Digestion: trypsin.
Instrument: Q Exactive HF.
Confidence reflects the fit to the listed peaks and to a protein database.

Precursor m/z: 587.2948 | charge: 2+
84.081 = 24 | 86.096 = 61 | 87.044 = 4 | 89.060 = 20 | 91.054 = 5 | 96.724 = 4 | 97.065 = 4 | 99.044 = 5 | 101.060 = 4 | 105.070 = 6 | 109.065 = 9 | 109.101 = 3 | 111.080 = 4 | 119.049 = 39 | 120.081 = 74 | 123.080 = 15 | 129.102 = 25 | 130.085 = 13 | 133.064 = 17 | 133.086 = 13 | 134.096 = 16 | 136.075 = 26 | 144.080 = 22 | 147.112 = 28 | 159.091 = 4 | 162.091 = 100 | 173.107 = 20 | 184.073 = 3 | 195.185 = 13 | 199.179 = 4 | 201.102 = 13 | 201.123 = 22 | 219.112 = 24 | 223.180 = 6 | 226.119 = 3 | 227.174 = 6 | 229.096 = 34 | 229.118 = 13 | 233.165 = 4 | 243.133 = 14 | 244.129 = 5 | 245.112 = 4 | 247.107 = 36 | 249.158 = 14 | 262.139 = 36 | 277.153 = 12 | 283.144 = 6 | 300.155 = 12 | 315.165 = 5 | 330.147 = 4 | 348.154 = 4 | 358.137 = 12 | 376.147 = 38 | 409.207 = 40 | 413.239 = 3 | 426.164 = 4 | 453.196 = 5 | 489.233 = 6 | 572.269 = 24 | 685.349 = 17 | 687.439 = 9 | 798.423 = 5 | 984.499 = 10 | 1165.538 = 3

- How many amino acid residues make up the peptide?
  9 residues.

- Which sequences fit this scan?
  (ac)-FGELLYFDK (prob. 90%)

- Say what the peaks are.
  162.091 a1, 120.081 F immonium, 86.096 L/I immonium, 409.207 y3, 376.147 b3, 262.139 y2, 247.107 b2, 229.096 b2-18, 147.112 y1, 136.075 Y immonium, 129.102 y1-18, 219.112 a2, 572.269 y4, 84.081 K-17 immonium, 685.349 y5, 249.158 int(LY-28), 243.133 int(EL), 130.085 y1-17, 277.153 int(LY), 300.155 int(GEL), 358.137 b3-18, 984.499 y8, 227.174 int(LL), 489.233 b4, 244.129 y2-18, 348.154 a3, 199.179 int(LL-28), 426.164 int(YFD), 245.112 y2-17, 413.239 int(GELL)

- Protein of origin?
  Cell division control protein 24 (CDC24, P11433), residues 482 to 490.

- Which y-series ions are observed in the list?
  y1, y2, y3, y4, y5 and y8.

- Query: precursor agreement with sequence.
  Error -0.3 ppm vs. calculated m/z 587.2950.